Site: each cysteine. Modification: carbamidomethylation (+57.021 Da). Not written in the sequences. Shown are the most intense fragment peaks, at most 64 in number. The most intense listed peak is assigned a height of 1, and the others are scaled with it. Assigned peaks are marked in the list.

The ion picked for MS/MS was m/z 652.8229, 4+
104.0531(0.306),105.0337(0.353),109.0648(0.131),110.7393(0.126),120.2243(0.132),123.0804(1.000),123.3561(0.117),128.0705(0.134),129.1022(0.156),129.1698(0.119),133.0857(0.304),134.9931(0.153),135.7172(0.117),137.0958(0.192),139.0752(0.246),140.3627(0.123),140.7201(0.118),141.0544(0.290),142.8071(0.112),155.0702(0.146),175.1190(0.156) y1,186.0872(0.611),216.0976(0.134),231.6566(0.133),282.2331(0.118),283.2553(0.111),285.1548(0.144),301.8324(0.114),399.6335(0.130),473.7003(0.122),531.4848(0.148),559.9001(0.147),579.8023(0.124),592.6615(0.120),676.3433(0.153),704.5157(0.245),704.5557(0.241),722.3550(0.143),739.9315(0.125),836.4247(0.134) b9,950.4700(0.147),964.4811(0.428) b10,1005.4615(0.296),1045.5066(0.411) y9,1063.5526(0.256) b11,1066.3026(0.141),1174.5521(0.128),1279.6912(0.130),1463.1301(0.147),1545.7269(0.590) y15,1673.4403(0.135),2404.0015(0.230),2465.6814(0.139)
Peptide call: LESGAHGIAQVPSGASTGSFEAHELR - 60%
Measured neutral mass: 2607.262 Da

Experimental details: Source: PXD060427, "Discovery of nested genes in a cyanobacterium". The specimen is from Synechocystis sp. PCC 6803. Sample conditions: strain: PCC 6803; material: cells; genotype: wild type with plasmid pVZ322S expressing Slr1079-3xFLAG; treatment: bait: Slr1079-3xFLAG; time: 24 h after rhamnose induction; medium: CD medium (high-density cultivation); extract: anti-FLAG co-immunoprecipitation eluate. The proteins underwent trypsin digestion. The instrument in this experiment was Q Exactive HF. The peak lists were processed by MaxQuant, which moves fragments of known charge to their 1+ m/z.